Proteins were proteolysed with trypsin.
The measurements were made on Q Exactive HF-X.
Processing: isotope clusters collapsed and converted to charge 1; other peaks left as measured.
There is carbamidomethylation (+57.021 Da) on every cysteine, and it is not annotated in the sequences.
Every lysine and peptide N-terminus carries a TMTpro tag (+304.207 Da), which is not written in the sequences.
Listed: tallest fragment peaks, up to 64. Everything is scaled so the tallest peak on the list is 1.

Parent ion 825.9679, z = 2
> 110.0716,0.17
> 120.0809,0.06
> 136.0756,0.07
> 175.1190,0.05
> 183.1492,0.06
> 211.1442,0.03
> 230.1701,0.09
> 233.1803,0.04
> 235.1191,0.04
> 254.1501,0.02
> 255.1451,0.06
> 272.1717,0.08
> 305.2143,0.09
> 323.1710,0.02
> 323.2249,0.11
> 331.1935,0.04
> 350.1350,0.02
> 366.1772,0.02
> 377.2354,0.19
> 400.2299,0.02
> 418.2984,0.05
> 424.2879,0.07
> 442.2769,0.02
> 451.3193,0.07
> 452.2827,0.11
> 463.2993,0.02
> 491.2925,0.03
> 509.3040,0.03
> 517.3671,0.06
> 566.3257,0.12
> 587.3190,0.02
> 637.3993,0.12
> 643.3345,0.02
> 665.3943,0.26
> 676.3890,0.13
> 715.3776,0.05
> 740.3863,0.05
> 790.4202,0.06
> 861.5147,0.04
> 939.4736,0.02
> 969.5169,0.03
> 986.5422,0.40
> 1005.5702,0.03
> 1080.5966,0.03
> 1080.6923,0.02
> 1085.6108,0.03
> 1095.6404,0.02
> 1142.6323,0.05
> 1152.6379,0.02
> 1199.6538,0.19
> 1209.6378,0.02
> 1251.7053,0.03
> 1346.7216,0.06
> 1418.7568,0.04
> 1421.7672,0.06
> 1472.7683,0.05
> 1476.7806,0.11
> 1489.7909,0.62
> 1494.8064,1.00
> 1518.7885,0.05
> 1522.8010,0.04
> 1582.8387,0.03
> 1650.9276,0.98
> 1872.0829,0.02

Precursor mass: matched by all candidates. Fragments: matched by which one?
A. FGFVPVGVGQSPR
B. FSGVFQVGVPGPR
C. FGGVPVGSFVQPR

C = FGGVPVGSFVQPR.

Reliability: 99%
Peak labels:
m/z 175.1190: y1
m/z 272.1717: y2
m/z 400.2299: y3
m/z 790.4202: y7
m/z 986.5422: y9
m/z 1085.6108: y10
m/z 1142.6323: y11
m/z 1199.6538: y12
m/z 452.2827: b1
m/z 509.3040: b2
m/z 566.3257: b3
m/z 665.3943: b4
m/z 861.5147: b6
m/z 1005.5702: b8
m/z 1152.6379: b9
m/z 1251.7053: b10
m/z 255.1451: y2-NH3
m/z 969.5169: y9-NH3
m/z 491.2925: b2-H2O
m/z 424.2879: a1
m/z 637.3993: a4
m/z 1650.9276: precursor
m/z 254.1501: int(GVP)
m/z 587.3190: int(PVGSFV)
m/z 120.0809: imm(F)
m/z 305.2143: tag ion